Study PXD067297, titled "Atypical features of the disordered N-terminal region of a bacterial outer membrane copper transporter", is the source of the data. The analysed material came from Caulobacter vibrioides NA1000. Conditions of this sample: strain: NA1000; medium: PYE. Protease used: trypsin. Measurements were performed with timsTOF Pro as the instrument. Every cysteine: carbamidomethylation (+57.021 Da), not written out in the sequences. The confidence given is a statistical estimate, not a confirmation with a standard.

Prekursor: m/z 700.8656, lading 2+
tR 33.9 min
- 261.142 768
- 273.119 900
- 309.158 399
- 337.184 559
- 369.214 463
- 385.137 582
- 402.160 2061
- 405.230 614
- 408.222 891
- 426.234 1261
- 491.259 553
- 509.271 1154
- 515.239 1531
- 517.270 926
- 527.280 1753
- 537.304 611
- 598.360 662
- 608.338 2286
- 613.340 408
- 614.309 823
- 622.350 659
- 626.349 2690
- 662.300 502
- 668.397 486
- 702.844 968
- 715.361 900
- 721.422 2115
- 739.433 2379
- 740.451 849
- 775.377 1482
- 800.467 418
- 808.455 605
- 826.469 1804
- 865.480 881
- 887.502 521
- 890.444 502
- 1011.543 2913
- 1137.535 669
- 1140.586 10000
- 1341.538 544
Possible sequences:
1. APASVTVISGQEIE (secure, 99%)
Molecular formula: C60H101N15O23; Bond coverage: 7 of 13; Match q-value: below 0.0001; Precursor neutral mass: 1399.717 Da; Stretches of unproven order: A1-V5, G10-Q11, I13-E14
Marked peaks: 1140.586 (b12), 1011.543 (b11), 626.349 (b7), 739.433 (b8), 608.338 (b7-18), 721.422 (b8-18), 402.160 (internal-SGQE), 826.469 (b9), 527.280 (b6), 775.377 (y7), 426.234 (b5), 509.271 (b6-18), 273.119 (internal-SGQ), 408.222 (b5-18), 865.480 (b10-18), 261.142 (y2), 808.455 (b9-18), 662.300 (y6), 309.158 (b4-18)